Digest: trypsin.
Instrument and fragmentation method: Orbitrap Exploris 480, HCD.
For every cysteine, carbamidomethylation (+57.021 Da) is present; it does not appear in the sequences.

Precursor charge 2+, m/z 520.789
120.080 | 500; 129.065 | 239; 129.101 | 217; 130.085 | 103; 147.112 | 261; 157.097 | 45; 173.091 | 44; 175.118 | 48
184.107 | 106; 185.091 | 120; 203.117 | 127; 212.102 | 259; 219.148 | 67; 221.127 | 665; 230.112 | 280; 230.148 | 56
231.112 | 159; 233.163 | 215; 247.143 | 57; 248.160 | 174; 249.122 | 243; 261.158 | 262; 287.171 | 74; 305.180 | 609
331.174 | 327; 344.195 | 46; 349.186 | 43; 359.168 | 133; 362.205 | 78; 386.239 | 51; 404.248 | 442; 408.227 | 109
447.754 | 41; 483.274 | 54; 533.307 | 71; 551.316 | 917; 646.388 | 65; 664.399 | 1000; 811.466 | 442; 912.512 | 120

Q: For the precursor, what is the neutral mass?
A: (m/z − 1.00728) × 2 = 1039.563 Da.

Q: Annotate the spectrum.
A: 147.112 y1 +K, 248.160 y2 +T, 305.180 y3 +G, 404.248 y4 +V, 551.316 y5 +F, 664.399 y6 +I, 811.466 y7 +F, 912.512 y8 +T, 129.065 b2 +GA, 230.112 b3 +T, 129.101 y1-H2O, 130.085 y1-NH3, 230.148 y2-H2O, 287.171 y3-H2O, 386.239 y4-H2O, 533.307 y5-H2O, 646.388 y6-H2O, 447.754 y8-H2O++, 483.274 y9-H2O++, 212.102 b3-H2O, 359.168 b4-H2O, 157.097 int VG, 173.091 int AT, 219.148 int FV-CO, 221.127 int TF-CO, 231.112 int TF-H2O, 233.163 int FI-CO, 247.143 int FV, 249.122 int TF, 261.158 int FI, 344.195 int TFI-H2O, 362.205 int TFI, 408.227 int FIF, 120.080 imm(F)

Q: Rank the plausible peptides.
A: GATFIFVGTK
Confidence: 99%

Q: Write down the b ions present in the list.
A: b2 and b3.